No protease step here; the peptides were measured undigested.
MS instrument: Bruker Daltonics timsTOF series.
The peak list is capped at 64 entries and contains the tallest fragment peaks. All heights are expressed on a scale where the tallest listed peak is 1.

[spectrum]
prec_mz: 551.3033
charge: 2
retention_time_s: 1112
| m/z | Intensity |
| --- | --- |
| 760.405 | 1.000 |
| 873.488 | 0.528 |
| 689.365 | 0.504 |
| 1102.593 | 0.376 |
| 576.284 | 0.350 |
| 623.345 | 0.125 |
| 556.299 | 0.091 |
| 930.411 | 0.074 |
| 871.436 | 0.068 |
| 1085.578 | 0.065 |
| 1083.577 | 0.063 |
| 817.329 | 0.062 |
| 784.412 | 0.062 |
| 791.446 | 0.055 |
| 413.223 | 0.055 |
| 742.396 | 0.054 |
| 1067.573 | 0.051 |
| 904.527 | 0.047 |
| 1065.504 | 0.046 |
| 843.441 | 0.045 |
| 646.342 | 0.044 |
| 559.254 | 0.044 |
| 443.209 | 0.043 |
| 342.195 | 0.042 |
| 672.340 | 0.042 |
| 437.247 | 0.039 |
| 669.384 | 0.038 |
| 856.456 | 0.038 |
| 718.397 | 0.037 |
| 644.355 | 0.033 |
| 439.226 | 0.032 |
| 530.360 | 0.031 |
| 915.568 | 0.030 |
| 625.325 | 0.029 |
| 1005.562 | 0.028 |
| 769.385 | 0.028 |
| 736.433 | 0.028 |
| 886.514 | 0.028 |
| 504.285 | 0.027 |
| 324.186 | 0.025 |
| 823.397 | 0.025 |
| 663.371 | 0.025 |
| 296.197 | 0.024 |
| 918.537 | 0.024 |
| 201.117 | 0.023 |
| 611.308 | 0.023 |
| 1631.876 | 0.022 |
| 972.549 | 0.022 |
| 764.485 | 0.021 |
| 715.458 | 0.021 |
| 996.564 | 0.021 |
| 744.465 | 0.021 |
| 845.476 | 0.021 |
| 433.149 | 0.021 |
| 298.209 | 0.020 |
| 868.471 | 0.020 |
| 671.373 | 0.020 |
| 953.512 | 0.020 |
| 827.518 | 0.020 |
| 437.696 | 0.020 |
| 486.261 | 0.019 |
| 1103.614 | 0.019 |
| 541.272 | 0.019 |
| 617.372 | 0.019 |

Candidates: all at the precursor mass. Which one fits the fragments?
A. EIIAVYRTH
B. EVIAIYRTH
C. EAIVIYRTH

Option: B; peptide: EVIAIYRTH. Match counts for b and y ions: 5 for A, 9 for B and 5 for C.

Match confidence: high, 99%
Annotated peaks:
a2	201.117
internal-IAI	298.209
b3-18	324.186
b3	342.195
b4	413.223
y7^2+	437.247
internal-AIYR	504.285
y4-17	559.254
y4	576.284
b6-18	671.373
y5-17	672.340
b6	689.365
y6-18	742.396
y6	760.405
b7	845.476
y7-17	856.456
y7	873.488
y8	972.549